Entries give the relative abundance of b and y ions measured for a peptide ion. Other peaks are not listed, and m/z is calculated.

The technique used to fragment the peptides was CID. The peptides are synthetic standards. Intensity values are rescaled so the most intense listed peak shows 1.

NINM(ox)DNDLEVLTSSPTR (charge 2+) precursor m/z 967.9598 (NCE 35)
mass=342.177; ab=0.01; assignment=b(3)
mass=373.219; ab=0.20; assignment=y(3)
mass=460.251; ab=0.33; assignment=y(4)
mass=489.213; ab=0.04; assignment=b(4)
mass=547.283; ab=0.42; assignment=y(5)
mass=604.240; ab=0.07; assignment=b(5)
mass=609.322; ab=0.01; assignment=y(11)++
mass=648.331; ab=1.00; assignment=y(6)
mass=718.282; ab=0.04; assignment=b(6)
mass=761.415; ab=0.89; assignment=y(7)
mass=797.375; ab=0.05; assignment=y(14)++
mass=833.309; ab=0.08; assignment=b(7)
mass=854.396; ab=0.88; assignment=y(15)++
mass=860.484; ab=0.42; assignment=y(8)
mass=910.938; ab=0.10; assignment=y(16)++
mass=946.393; ab=0.18; assignment=b(8)
mass=989.526; ab=0.31; assignment=y(9)
mass=1075.436; ab=0.16; assignment=b(9)
mass=1102.610; ab=0.20; assignment=y(10)
mass=1174.505; ab=0.29; assignment=b(10)
mass=1217.637; ab=0.08; assignment=y(11)
mass=1287.589; ab=0.94; assignment=b(11)
mass=1331.680; ab=0.10; assignment=y(12)
mass=1388.636; ab=0.23; assignment=b(12)
mass=1446.707; ab=0.14; assignment=y(13)
mass=1475.668; ab=0.10; assignment=b(13)
mass=1562.700; ab=0.07; assignment=b(14)
mass=1593.742; ab=0.09; assignment=y(14)
mass=1707.785; ab=0.07; assignment=y(15)
mass=1760.801; ab=0.04; assignment=b(16)

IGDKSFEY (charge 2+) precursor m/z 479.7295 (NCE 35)
mass=171.113; ab=0.09; assignment=b(2)
mass=182.081; ab=1.00; assignment=y(1)
mass=286.140; ab=0.05; assignment=b(3)
mass=311.124; ab=0.11; assignment=y(2)
mass=389.193; ab=0.34; assignment=b(7)++
mass=414.235; ab=0.05; assignment=b(4)
mass=458.192; ab=0.04; assignment=y(3)
mass=501.267; ab=0.03; assignment=b(5)
mass=545.224; ab=0.02; assignment=y(4)
mass=648.335; ab=0.13; assignment=b(6)
mass=673.319; ab=0.03; assignment=y(5)
mass=777.378; ab=0.62; assignment=b(7)
mass=788.346; ab=0.09; assignment=y(6)
mass=845.368; ab=0.12; assignment=y(7)

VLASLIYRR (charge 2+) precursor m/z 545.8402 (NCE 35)
mass=175.119; ab=0.61; assignment=y(1)
mass=213.160; ab=0.61; assignment=b(2)
mass=284.197; ab=0.14; assignment=b(3)
mass=304.187; ab=0.07; assignment=y(4)++
mass=331.220; ab=0.10; assignment=y(2)
mass=360.729; ab=0.13; assignment=y(5)++
mass=371.229; ab=0.17; assignment=b(4)
mass=404.245; ab=0.32; assignment=y(6)++
mass=439.764; ab=1.00; assignment=y(7)++
mass=458.784; ab=0.04; assignment=b(8)++
mass=484.313; ab=0.18; assignment=b(5)
mass=494.283; ab=0.41; assignment=y(3)
mass=496.306; ab=0.70; assignment=y(8)++
mass=597.397; ab=0.06; assignment=b(6)
mass=607.367; ab=0.37; assignment=y(4)
mass=720.452; ab=0.14; assignment=y(5)
mass=760.460; ab=0.03; assignment=b(7)
mass=807.484; ab=0.20; assignment=y(6)
mass=878.521; ab=0.37; assignment=y(7)
mass=916.561; ab=0.94; assignment=b(8)
mass=991.605; ab=0.03; assignment=y(8)

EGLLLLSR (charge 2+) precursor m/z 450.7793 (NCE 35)
mass=175.119; ab=0.09; assignment=y(1)
mass=187.071; ab=0.28; assignment=b(2)
mass=244.663; ab=0.02; assignment=y(4)++
mass=262.151; ab=0.01; assignment=y(2)
mass=300.155; ab=0.28; assignment=b(3)
mass=301.205; ab=0.04; assignment=y(5)++
mass=357.747; ab=0.40; assignment=y(6)++
mass=375.235; ab=0.01; assignment=y(3)
mass=386.258; ab=0.04; assignment=y(7)++
mass=413.239; ab=0.29; assignment=b(4)
mass=488.319; ab=0.48; assignment=y(4)
mass=526.324; ab=0.03; assignment=b(5)
mass=601.403; ab=0.42; assignment=y(5)
mass=639.408; ab=0.07; assignment=b(6)
mass=714.487; ab=1.00; assignment=y(6)
mass=726.440; ab=0.08; assignment=b(7)